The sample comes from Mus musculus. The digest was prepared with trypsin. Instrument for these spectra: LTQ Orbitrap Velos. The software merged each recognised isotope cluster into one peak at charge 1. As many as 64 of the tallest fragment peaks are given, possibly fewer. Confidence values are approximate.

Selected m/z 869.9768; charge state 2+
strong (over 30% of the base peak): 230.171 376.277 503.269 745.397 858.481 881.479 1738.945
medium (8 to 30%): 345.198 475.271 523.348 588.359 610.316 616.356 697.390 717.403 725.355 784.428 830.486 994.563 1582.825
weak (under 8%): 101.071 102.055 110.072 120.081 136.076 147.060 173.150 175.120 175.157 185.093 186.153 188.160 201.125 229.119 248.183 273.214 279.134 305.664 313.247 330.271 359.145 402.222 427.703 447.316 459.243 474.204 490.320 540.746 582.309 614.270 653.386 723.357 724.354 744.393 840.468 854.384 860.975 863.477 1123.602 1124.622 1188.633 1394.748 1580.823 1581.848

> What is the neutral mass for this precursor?
From (m/z − 1.00728) × 2 we get 1737.939 Da.

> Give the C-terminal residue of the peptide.
K (lysine).

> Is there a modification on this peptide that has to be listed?
Yes. Modification list: a TMT 6/10/11-plex tag on the N-terminus, propionamide on C9 and a TMT 6/10/11-plex tag on K11.

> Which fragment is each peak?
102.06: E immonium; 120.08: F immonium; 185.09: PS internal; 230.17: intact tag; 345.20: b1+; 376.28: y1+; 402.22: b2+; 475.27: a3+; 503.27: b3+; 523.35: y2+; 588.36: a4+; 616.36: b4+; 697.39: y3+; 717.40: a5+; 745.40: b5+; 784.43: y4+; 830.49: a6+; 840.47: b6-H2O+; 858.48: b6+; 860.98: p-H2O++; 863.48: y5-H2O+; 881.48: y5+; 994.56: y6+; 1123.60: y7+; 1394.75: y10+; 1738.95: p+

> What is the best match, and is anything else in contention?
[TMT6plex]-DGTIEIPSC[Propionamide]FK[TMT6plex], probability 99%

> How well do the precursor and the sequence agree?
m/z (calc) = 869.9761; error = +0.8 ppm.

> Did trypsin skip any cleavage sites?
None were missed.

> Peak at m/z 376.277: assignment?
m/z 376.277 corresponds to y1+, i.e. the last residue (K), charge 1+.

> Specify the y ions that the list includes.
y1, y2, y3, y4, y5, y6, y7 and y10.